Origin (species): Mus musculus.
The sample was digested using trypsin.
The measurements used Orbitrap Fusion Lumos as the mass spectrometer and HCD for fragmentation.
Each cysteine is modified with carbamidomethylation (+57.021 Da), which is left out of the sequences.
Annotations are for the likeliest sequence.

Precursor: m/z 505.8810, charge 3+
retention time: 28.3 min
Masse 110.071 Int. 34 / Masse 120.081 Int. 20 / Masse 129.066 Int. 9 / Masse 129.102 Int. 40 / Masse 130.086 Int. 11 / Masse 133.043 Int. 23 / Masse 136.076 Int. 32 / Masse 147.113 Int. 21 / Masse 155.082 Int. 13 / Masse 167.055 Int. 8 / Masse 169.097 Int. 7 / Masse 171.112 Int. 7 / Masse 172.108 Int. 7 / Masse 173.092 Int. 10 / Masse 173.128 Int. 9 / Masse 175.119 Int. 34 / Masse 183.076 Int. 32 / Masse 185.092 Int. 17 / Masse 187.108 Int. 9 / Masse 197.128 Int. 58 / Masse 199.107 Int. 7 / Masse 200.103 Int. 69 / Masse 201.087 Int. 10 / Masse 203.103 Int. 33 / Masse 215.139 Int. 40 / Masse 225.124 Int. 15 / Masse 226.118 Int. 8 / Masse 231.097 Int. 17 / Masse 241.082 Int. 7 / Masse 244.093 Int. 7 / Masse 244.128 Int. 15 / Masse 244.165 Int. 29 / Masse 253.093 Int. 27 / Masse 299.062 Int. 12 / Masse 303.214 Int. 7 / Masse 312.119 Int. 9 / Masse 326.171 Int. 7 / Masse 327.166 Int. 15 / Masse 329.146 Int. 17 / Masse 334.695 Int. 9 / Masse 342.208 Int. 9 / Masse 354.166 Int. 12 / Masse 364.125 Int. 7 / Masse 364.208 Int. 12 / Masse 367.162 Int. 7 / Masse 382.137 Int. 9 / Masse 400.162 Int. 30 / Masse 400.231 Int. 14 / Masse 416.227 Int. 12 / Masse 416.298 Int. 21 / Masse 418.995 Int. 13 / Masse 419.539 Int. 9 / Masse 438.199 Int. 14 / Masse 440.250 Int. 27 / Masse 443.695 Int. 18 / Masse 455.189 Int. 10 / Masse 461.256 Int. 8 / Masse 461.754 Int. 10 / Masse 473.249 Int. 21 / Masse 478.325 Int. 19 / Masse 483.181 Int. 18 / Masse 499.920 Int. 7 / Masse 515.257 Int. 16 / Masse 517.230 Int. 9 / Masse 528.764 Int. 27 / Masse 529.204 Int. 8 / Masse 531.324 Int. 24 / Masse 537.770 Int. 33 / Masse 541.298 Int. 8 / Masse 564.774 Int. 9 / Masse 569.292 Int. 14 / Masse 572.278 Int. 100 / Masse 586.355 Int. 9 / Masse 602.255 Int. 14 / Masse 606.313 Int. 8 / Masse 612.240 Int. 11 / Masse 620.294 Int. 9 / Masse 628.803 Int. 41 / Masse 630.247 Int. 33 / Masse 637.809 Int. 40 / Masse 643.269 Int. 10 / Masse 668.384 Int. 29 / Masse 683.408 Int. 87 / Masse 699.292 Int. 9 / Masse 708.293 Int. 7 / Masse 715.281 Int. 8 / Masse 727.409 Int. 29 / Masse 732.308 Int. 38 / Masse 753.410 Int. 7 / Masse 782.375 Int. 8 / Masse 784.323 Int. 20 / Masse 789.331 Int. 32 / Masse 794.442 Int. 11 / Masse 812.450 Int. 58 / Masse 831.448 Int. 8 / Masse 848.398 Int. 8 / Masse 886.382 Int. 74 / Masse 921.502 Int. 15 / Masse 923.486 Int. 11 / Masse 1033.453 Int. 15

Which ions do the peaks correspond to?
244.128 is y2, 400.231 is y3, 515.257 is y4, 572.278 is y5, 732.308 is y6, 789.331 is y7, 886.382 is y8, 443.695 is y8^2, 1033.453 is y9, 517.230 is y9^2, 643.269 is y11^2, 231.097 is b2, 483.181 is b4, 630.247 is b5, 784.323 is b7, 129.066 is y1-H2O, 226.118 is y2-H2O, 715.281 is y6-NH3, 612.240 is b5-H2O, 203.103 is a2, 455.189 is a4, 602.255 is a5, 364.125 is internal EDH-H2O, 382.137 is internal EDH, 400.162 is internal DHF, 529.204 is internal EDHF, 110.071 is H immonium, 120.081 is F immonium, 133.043 is C(cam) immonium

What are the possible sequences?
TEDHFPGCGDRPQ, probability 99%

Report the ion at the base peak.
At m/z 572.278: y5, corresponding to the last 5 residues (GDRPQ), charge 1+.

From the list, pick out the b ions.
b2, b4, b5 and b7.

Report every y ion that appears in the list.
y2, y3, y4, y5, y6, y7, y8, y9 and y11.

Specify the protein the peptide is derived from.
Biogenesis of lysosome-related organelles complex 1 subunit 4 (Bloc1s4, Q8VED2), residues 202 to 214.